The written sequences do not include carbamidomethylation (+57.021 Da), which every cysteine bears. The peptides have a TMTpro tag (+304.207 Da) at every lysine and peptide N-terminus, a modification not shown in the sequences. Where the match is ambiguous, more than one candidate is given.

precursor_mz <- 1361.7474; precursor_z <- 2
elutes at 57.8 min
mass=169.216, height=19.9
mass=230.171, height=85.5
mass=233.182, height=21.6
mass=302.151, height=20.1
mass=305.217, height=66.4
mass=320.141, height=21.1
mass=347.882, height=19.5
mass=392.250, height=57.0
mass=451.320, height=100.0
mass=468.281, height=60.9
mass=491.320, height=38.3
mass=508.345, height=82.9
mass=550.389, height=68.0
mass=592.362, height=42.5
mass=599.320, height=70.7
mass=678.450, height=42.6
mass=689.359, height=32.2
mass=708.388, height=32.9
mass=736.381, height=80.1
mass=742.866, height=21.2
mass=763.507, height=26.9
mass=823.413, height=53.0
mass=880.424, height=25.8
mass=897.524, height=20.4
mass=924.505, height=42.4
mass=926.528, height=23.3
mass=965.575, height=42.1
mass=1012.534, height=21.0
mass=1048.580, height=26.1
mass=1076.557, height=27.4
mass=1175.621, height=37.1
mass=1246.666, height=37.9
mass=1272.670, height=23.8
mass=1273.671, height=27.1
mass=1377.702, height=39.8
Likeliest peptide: SVTQGFSFNILCVGETGIGK, 90%
Modified residues: only the fixed ones
Elemental formula: C109[13C]14H198N26[15N]4O36S
Calculated mass: 2721.4657 Da
Bond coverage: 9 of 19
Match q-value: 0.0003
Precursor neutral mass: 2721.480 Da
Order taken from the database: Q4-F6, S7-N9, I10-V13, G14-T16, G17-I18
Fragment annotation:
451.320,y1
508.345,y2
305.217,tag ion
392.250,b1
678.450,y4
592.362,b3
924.505,b6
965.575,y7
491.320,b2
1273.671,b9 isotope
1272.670,b9

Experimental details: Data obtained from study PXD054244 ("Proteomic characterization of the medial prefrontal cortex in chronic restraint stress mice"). The sample was obtained from Mus musculus. Sample details: material: medial prefrontal cortex. The protease used was trypsin. Data acquired on Orbitrap Fusion Lumos.